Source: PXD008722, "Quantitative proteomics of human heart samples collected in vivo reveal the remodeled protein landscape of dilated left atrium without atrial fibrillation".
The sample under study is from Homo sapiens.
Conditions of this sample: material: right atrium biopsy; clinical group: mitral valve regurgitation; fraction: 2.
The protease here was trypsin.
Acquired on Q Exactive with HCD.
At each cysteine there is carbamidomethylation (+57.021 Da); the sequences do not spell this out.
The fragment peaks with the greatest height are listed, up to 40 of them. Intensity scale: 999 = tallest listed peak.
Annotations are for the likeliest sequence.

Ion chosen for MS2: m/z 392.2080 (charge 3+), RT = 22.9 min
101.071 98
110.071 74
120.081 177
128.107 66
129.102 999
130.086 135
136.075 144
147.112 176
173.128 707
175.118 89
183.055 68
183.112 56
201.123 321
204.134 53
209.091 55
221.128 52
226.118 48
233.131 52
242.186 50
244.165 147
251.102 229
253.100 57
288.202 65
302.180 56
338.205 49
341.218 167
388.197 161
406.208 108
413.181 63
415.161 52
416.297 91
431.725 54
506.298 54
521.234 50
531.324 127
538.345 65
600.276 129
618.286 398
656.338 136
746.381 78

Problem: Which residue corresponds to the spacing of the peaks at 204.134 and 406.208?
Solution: Difference 202.074, in line with tryptophan (W) with oxidation (residue mass 202.074).

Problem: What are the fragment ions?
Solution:
- 147.112: y1 +K
- 204.134: y2 +G
- 406.208: y3 +W(ox)
- 521.234: y4 +D
- 618.286: y5 +P
- 746.381: y6 +K
- 201.123: b2 +TV
- 129.102: y1-H2O
- 130.086: y1-NH3
- 388.197: y3-H2O
- 600.276: y5-H2O
- 183.112: b2-H2O
- 173.128: a2
- 415.161: internal PDW(ox)

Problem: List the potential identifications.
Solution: TVDLKPDW(ox)GK 90%